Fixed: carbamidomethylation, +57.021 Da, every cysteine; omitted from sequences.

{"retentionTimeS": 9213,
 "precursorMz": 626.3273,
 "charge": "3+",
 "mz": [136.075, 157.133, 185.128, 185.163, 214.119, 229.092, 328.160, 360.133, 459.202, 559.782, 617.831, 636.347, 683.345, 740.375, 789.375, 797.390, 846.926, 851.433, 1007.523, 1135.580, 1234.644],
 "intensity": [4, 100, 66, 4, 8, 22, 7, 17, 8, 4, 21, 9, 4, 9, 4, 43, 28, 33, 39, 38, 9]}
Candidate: ALVNNMVQGVSQGFERK [confident, 99%]
Modifications: none
Theoretical neutral mass: 1875.9625 Da
Bonds covered: 9 of 16
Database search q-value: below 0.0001
Protein: Large ribosomal subunit protein uL6 (rplF, Q88QM0)
Measured neutral mass: 1875.960 Da
Residues whose order the peaks leave open: A1-L2, G9-V10, S11-Q12, G13-K17
Explained peaks:
a2	157.133
b2	185.128
internal VN	214.119
internal NN	229.092
internal VNN	328.160
internal NNM	360.133
internal VNNM	459.202
y10-NH3(2+)	559.782
y11(2+)	617.831
y5	636.347
y12(2+)	683.345
y13(2+)	740.375
y14(2+)	797.390
y15(2+)	846.926
y7	851.433
y9	1007.523
y10	1135.580
y11	1234.644

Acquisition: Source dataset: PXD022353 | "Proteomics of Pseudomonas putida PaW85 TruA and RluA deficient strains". Source species: Pseudomonas putida KT2440. Conditions of this sample: strain: PaW85 (KT2440 isogenic); material: whole cells; genotype: wild type; medium: M9 glucose + casamino acids; time: mid-log phase. Digestion protease: trypsin. Spectrometer: LTQ Orbitrap XL.